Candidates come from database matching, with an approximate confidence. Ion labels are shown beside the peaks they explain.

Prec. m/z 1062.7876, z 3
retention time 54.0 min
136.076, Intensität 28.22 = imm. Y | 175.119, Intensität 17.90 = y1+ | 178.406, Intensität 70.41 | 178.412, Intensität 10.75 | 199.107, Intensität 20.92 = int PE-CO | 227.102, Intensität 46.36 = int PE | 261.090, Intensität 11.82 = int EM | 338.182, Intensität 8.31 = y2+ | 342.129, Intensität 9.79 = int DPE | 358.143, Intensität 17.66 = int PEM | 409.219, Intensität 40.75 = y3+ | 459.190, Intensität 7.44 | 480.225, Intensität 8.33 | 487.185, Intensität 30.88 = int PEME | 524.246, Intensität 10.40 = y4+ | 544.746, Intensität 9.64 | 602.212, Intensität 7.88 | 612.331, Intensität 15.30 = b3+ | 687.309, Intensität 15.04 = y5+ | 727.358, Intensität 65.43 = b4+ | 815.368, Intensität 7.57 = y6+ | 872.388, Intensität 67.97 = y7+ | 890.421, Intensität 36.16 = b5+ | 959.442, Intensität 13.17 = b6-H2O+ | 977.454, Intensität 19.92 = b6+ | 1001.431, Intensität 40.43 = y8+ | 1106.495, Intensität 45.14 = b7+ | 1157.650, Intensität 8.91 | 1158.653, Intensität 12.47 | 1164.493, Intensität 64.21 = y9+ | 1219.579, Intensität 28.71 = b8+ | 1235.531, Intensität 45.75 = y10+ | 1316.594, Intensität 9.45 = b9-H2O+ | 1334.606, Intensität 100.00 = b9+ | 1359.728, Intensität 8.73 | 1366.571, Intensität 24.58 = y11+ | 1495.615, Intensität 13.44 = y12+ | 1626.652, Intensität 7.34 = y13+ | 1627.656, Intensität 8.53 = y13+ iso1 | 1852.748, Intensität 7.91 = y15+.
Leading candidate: (+304.21)-SGYDYSELDPEMEMAYEGQYDAYR [99%]
Modifications: a TMTpro tag on the N-terminus; Calculated monoisotopic mass: 3185.3443 Da; Precursor mass error: -1.0 ppm; Matched intensity: 86%; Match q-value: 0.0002; Protein match: A-kinase anchor protein 8-like (AKAP8L, Q9ULX6); Location: 142-165; Species: Homo sapiens; Precursor neutral mass: 3185.341 Da; Order taken from the database: S1-Y3, P10-E11

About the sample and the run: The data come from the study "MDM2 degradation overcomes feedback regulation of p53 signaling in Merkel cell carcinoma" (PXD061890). The sample derives from Homo sapiens. The protease used was trypsin. MS/MS on Orbitrap Fusion Lumos, fragmentation by HCD.